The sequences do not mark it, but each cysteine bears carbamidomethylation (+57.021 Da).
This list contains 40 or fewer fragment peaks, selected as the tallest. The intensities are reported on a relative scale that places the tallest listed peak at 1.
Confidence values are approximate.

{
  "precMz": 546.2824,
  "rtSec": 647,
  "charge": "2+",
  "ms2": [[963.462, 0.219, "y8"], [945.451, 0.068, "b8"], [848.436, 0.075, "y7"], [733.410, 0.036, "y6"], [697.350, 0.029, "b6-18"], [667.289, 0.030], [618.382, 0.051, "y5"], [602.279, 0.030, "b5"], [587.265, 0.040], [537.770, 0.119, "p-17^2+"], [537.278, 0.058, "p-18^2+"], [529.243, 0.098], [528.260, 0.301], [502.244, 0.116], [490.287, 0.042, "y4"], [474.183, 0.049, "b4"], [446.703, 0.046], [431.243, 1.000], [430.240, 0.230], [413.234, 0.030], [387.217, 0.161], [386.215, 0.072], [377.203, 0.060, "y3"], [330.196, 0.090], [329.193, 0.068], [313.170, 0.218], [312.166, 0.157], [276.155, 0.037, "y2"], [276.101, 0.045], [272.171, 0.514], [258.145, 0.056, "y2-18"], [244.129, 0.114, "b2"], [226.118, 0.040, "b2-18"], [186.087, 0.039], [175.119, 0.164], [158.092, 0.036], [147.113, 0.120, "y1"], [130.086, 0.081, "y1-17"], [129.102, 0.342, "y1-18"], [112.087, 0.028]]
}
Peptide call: KDDDKLTEK
Confidence: confident
Other contenders: n/a
Modified residues: none
Elemental formula: C45H78N12O19
Precursor mass error: -0.3 ppm
Intensity explained: 32%
Bond coverage: 8 of 8
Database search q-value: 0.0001
From protein: Recoverin (RCVRN, P21457)
Taxon: Bos taurus
Stretches of unproven order: none

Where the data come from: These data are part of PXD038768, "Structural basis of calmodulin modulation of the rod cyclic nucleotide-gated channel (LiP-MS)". Sample organism: Bos taurus. Sample details: material: rod outer segment membranes. Enzyme: trypsin. Run on Orbitrap Exploris 480, fragmented with HCD.